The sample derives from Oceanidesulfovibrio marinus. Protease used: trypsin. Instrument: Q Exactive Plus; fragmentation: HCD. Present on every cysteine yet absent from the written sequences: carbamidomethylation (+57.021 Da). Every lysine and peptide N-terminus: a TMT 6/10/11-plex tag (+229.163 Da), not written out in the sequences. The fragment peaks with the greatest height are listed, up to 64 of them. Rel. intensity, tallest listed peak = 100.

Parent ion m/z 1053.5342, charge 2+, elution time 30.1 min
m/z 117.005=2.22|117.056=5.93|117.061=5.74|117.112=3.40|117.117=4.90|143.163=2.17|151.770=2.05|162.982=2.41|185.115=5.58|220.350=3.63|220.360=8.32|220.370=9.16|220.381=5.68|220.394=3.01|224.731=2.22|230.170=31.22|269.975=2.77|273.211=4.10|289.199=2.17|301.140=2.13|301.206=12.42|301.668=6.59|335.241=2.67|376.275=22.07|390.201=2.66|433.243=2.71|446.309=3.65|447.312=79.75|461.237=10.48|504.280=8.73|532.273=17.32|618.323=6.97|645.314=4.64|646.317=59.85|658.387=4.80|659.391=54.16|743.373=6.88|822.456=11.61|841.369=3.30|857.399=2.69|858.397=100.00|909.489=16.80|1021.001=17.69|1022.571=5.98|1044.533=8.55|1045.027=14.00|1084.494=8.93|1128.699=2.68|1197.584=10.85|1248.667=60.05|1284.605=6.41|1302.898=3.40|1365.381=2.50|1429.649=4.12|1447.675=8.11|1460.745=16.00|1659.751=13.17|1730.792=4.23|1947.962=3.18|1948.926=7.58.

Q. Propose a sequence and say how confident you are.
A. ACANPDPEISYPDAK (0.99)

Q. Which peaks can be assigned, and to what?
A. whole tag 230.170; a_1 273.211; b_1 301.206; y_1 376.275; a_2 433.243; y_2 447.312; b_2 461.237; a_3 504.280; b_3 532.273; a_4 618.323; b_4 646.317; y_4 659.391; b_5 743.373; y_5 822.456; b_6-NH3 841.369; b_6 858.397; y_6 909.489; y_7 1022.571; parent-H2O 2+ 1044.533; parent-NH3 2+ 1045.027; b_8 1084.494; b_9 1197.584; y_9 1248.667; b_10 1284.605; b_11-H2O 1429.649; b_11 1447.675; y_11 1460.745; b_13 1659.751; b_14 1730.792

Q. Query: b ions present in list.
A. b1, b2, b3, b4, b5, b6, b8, b9, b10, b11, b13 and b14.

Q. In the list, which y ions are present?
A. y1, y2, y4, y5, y6, y7, y9 and y11.

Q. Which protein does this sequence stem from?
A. Malate dehydrogenase (E8L03_13895, A0ABX6NIA6), residues 283 to 297 (shared; other genes: 1).

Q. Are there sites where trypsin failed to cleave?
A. Zero missed sites.